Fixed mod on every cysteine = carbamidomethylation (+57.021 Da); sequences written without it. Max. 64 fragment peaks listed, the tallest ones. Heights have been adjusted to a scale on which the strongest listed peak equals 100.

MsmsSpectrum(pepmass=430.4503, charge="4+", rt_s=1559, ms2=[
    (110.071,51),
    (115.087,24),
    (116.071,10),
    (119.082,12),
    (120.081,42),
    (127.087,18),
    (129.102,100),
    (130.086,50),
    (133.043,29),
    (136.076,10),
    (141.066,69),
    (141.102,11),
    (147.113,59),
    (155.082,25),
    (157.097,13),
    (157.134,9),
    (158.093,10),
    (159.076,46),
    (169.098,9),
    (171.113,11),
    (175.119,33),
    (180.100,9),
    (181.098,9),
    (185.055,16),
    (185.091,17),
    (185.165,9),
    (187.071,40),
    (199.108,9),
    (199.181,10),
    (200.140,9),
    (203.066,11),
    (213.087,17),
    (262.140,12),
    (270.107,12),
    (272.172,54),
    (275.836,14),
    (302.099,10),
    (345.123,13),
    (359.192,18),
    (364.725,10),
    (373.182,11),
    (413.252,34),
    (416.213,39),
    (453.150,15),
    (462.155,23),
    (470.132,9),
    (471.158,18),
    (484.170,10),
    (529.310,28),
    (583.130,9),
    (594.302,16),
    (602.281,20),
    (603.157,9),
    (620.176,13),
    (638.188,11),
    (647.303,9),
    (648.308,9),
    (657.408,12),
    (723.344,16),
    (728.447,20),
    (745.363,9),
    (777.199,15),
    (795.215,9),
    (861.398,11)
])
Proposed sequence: SPCFGDDDPAKKEPR
Match confidence: 0.99
Could also be: n/a
Mods: only the fixed ones
Elemental formula: C72H111N21O26S
Theoretical neutral mass: 1717.7730 Da
Precursor error: -0.5 ppm
Explained intensity: 25%
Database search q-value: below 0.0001
Protein: Secernin 1 (SCRN1, A0A5F9CBZ6)
Precursor neutral mass: 1717.772 Da
Order taken from the database: S1-P2, F4-D8, K12-E13
Identified fragments: 120.08 -> imm. F, 133.04 -> imm. C(cam), 157.10 -> a2, 158.09 -> y1-NH3, 175.12 -> y1, 185.09 -> b2, 272.17 -> y2, 275.84 -> y7³⁺, 345.12 -> b3, 364.73 -> y6²⁺, 413.25 -> y7²⁺, 529.31 -> y4, 657.41 -> y5, 728.45 -> y6

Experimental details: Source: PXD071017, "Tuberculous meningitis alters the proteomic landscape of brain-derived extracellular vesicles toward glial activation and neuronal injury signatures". The sample was obtained from Oryctolagus cuniculus. Sample conditions: material: brain-derived extracellular vesicles. Proteolysis was carried out with trypsin. Run on Orbitrap Exploris 240.